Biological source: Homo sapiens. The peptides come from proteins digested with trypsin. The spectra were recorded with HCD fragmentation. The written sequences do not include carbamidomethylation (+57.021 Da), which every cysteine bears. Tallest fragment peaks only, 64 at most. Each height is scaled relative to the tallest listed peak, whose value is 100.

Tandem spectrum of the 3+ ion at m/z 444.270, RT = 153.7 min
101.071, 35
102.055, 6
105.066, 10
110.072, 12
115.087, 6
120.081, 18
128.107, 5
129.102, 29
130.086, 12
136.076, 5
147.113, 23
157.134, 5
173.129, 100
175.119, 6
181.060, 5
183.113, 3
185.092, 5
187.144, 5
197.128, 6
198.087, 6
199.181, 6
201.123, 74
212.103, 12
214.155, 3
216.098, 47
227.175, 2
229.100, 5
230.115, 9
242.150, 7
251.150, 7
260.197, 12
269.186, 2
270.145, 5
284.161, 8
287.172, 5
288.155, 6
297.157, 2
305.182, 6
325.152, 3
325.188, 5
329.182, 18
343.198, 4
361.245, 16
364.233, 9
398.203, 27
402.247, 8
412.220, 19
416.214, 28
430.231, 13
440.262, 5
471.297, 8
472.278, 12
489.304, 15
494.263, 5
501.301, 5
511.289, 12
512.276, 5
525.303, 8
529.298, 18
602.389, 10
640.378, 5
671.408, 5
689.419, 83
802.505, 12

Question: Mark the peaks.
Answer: 147.113 [y1 +K] | 260.197 [y2 +L] | 361.245 [y3 +T] | 489.304 [y4 +Q] | 602.389 [y5 +L] | 689.419 [y6 +S] | 802.505 [y7 +I] | 201.123 [b2 +TV] | 288.155 [b3 +S] | 416.214 [b4 +Q] | 529.298 [b5 +I] | 129.102 [y1-H2O] | 130.086 [y1-NH3] | 471.297 [y4-H2O] | 472.278 [y4-NH3] | 671.408 [y6-H2O] | 183.113 [b2-H2O] | 270.145 [b3-H2O] | 398.203 [b4-H2O] | 511.289 [b5-H2O] | 512.276 [b5-NH3] | 173.129 [a2] | 501.301 [a5] | 198.087 [int SQ-H2O] | 199.181 [int II-CO] | 212.103 [int QT-H2O] | 214.155 [int QI-CO] | 216.098 [int SQ] | 227.175 [int II] | 230.115 [int QT] | 242.150 [int QI] | 325.188 [int LQT-H2O] | 329.182 [int SQI] | 343.198 [int LQT] | 430.231 [int SLQT] | 101.071 [imm Q]

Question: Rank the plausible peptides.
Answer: TVSQIISLQTLK
Match confidence: 0.99

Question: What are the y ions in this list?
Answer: y1, y2, y3, y4, y5, y6 and y7.

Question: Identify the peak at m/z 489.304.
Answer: m/z 489.304 corresponds to y4, i.e. the last 4 residues (QTLK), charge 1+.

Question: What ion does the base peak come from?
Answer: The signal at m/z 173.129 corresponds to a2, namely the first 2 residues (TV), charge 1+, minus CO.